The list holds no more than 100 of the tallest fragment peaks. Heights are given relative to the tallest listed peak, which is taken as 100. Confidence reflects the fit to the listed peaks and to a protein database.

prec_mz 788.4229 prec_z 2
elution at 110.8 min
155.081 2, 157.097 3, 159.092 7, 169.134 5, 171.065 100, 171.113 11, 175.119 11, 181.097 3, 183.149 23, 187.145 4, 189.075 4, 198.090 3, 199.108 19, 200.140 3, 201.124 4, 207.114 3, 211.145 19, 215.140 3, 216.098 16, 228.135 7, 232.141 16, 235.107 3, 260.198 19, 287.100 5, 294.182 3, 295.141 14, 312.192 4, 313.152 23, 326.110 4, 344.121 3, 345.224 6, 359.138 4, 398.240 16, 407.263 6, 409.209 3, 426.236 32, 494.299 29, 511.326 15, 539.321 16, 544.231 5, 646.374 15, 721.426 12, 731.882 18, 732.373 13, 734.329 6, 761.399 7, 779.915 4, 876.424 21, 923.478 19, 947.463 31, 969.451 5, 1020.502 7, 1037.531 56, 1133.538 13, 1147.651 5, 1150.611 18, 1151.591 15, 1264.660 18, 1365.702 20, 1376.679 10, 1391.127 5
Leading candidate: LPTNINSDNISFLK (0.99)
Precursor mass error: +0.5 ppm; Share of listed intensity explained: 59%; Cleavages seen: 10 of 13; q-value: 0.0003; Protein match: Thiazole synthase (thiG, A0T103)
Peaks accounted for:
260.198 y2
407.263 y3
494.299 y4
721.426 y6
923.478 y8
1037.531 y9
1150.611 y10
1264.660 y11
1365.702 y12
731.882 y13^2+
211.145 b2
312.192 b3
426.236 b4
539.321 b5
1020.502 y9-17
294.182 b3-18
409.209 b4-17
183.149 a2
398.240 a4
511.326 a5
779.915 p-17^2+
171.113 internal-PT-28
181.097 internal-PT-18
198.090 internal-TN-18
199.108 internal-PT
200.140 internal-NI-28
201.124 internal-IS
207.114 internal-SF-28
216.098 internal-TN
228.135 internal-NI
235.107 internal-SF
295.141 internal-PTN-18
313.152 internal-PTN
Further peaks fit a co-eluting peptide: VGGGGDWADDGLMIGR (2+, m/z 788.37): b2 157.097, y1 175.119, y2 232.141, y3 345.224, y6 646.374, y7 761.399, y8 876.424, y9 947.463, y10 1133.538

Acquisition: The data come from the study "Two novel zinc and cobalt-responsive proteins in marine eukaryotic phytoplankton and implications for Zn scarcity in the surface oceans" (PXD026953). The study asks how marine diatoms respond at the proteome level to scarce zinc and cobalt, and identifies two Zn/Co responsive proteins (ZCRP-A and ZCRP-B). In this dataset, Thalassiosira pseudonana cultures grown with added zinc (no cobalt) or with a range of added cobalt (no zinc) were analysed by label-free global proteomics. Sample details: organism: Thalassiosira pseudonana; strain: CCMP1335; material: whole cells; treatment: cobalt added (no zinc); time: log phase; medium: EDTA-buffered trace metal seawater medium. Protease: trypsin. The mass spectrometer was Q Exactive.